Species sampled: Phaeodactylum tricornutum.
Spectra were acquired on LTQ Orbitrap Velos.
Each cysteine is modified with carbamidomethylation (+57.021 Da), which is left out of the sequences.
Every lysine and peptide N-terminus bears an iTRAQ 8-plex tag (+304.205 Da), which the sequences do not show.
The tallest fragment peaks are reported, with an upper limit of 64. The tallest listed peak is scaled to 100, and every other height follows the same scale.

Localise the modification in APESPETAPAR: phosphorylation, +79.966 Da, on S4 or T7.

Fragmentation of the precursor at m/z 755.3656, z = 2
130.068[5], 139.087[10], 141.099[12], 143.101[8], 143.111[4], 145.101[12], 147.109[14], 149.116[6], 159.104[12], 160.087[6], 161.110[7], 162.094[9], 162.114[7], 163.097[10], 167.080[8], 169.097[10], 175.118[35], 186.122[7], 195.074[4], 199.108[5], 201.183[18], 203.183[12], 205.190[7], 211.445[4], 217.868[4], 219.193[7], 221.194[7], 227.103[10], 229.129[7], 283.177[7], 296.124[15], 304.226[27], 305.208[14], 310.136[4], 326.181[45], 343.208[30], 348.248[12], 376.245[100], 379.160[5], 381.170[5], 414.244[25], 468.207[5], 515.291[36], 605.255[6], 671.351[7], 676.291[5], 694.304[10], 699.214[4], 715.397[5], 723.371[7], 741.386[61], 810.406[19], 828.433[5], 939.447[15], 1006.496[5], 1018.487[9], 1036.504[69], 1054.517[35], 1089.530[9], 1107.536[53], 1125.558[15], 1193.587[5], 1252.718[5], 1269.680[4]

The position is S4, as in APES(ph)PETAPAR. Take y5+ at 515.291 and y7+ at 741.386: this evidence fits S4 and not T7.

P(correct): 99%
Fragment ions: 175.118 is y1+, 343.208 is y3+, 414.244 is y4+, 515.291 is y5+, 741.386 is y7+, 376.245 is b1+, 229.129 is y2-NH3+, 326.181 is y3-NH3+, 723.371 is y7-H2O+, 810.406 is y8-H3PO4+, 939.447 is y9-H3PO4+, 1036.504 is y10-H3PO4+, 141.099 is int AP-CO, 169.097 is int AP, 199.108 is int PE-CO, 227.103 is int PE, 305.208 is intact tag